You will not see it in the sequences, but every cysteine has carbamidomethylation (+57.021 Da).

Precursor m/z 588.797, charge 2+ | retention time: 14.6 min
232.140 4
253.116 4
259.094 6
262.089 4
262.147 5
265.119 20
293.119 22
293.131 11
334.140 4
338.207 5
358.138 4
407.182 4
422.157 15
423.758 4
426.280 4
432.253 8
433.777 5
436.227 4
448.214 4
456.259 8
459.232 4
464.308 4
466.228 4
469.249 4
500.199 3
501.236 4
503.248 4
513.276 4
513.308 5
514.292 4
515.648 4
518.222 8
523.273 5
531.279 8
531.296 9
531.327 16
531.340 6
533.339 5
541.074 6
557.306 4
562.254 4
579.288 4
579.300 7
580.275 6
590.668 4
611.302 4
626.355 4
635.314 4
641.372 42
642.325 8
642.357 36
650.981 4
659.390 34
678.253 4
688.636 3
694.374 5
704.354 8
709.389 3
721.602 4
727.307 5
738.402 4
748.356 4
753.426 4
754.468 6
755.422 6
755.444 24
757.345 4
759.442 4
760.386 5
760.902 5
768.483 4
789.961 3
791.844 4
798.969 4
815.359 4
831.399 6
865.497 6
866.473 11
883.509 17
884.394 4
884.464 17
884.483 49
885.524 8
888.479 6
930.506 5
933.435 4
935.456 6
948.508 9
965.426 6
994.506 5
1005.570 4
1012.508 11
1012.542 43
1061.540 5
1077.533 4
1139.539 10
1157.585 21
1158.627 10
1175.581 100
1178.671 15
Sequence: no reliable match

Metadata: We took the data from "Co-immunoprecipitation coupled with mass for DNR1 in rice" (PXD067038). The biological material was derived from Oryza sativa. Recorded for this sample: strain: Zhonghua 11; genotype: pAct::DNR1-Flag transgenic; treatment: anti-Flag co-immunoprecipitation of DNR1-Flag; extract: anti-Flag immunoprecipitate, gel band. Enzymatic digestion was performed using trypsin. Spectra were recorded on autoflex using CID fragmentation.